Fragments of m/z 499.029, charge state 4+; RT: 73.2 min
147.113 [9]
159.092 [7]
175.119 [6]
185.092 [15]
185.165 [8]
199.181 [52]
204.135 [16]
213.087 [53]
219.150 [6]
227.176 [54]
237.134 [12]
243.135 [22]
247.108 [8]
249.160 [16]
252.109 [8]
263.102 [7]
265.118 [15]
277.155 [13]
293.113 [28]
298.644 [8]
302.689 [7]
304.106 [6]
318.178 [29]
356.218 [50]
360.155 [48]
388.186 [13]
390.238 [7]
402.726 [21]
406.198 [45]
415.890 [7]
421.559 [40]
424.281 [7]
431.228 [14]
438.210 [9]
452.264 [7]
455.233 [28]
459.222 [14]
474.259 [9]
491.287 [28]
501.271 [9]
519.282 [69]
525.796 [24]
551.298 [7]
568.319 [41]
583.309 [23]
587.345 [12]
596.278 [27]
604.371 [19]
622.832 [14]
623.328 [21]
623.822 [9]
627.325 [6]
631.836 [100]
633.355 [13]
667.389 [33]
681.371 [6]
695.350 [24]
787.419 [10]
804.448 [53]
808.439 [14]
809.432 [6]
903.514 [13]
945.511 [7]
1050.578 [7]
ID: LLEYIVPDFVHVLHNGK
Confidence: 0.99
Lower-ranked matches: none close
PTMs: none | Elemental formula: C95H145N23O24 | Backbone bonds with an ion: 15 of 16 | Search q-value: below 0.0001 | Observed mass: 1992.087 Da
Peak assignments: 631.836 y11^2, 519.282 b4, 227.176 b2, 213.087 internal PD, 804.448 y7, 199.181 a2, 356.218 b3, 360.155 internal PDF, 406.198 internal LEY, 568.319 y5, 421.559 y11^3, 667.389 y6, 318.178 y3, 491.287 a4, 455.233 y4, 293.113 internal EY, 596.278 internal PDFVH, 525.796 y9^2, 695.350 internal PDFVHV, 583.309 y10^2, 243.135 internal LE, 402.726 y7^2, 623.328 y11-NH3^2, 249.160 internal YI-CO, 204.135 y2, 265.118 internal EY-CO, 185.092 internal PD-CO, 622.832 y11-H2O^2, 459.222 internal VPDF, 388.186 internal LEY-H2O, 903.514 y8, 277.155 internal YI, 237.134 internal VH, 787.419 y7-NH3, 501.271 b4-H2O, 438.210 y4-NH3, 147.113 y1, 252.109 internal HN, 551.298 y5-NH3, 263.102 internal DF, 1050.578 y9, 452.264 y8^2, 681.371 y12^2

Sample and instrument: This sample is of Maribacter sp. MAR_2009_72 origin. Conditions of this sample: strain: MAR_2009_72 (DSM 29384); material: cells; medium: HaHa_100V with 0.3 g/L casamino acids; treatment: galactose; dose: 2 g/L; time: harvest at OD600 0.25. Enzymatic digestion was performed using trypsin. The mass spectrometer used was Q Exactive HF, with HCD as the fragmentation method.